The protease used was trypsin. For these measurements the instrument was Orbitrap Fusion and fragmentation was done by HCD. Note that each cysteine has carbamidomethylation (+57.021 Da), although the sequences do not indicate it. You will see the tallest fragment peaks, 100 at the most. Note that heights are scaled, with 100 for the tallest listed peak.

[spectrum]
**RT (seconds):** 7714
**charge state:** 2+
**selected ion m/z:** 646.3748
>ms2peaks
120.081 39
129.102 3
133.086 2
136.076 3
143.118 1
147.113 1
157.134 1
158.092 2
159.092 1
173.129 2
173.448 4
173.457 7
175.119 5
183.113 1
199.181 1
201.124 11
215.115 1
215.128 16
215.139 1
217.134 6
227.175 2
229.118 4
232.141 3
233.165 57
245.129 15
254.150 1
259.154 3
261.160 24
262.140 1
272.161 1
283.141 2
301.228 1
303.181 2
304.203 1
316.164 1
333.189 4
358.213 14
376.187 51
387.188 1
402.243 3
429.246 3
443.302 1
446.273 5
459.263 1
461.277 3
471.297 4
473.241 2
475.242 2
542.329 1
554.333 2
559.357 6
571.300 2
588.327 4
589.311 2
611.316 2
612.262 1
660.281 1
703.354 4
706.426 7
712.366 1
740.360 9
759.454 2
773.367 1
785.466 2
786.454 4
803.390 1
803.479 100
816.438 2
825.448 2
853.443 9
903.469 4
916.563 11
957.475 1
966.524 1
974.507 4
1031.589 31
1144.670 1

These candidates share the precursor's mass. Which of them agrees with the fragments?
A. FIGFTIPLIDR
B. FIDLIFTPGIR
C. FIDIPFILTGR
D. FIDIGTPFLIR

C, peptide FIDIPFILTGR.

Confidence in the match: 99%
What each peak is: 175.12 y1 | 232.14 y2 | 333.19 y3 | 446.27 y4 | 559.36 y5 | 706.43 y6 | 803.48 y7 | 402.24 y7^2 | 916.56 y8 | 1031.59 y9 | 1144.67 y10 | 261.16 b2 | 376.19 b3 | 158.09 y1-NH3 | 215.12 y2-NH3 | 316.16 y3-NH3 | 429.25 y4-NH3 | 542.33 y5-NH3 | 785.47 y7-H2O | 786.45 y7-NH3 | 233.17 a2 | 199.18 IL-CO internal | 201.12 ID-CO internal | 215.14 LT internal | 217.13 PF-CO internal | 227.18 IL internal | 229.12 ID internal | 245.13 PF internal | 254.15 LTG-H2O internal | 272.16 LTG internal | 358.21 IPF internal | 471.30 IPFI internal | 473.24 DIPF internal | 120.08 immonium F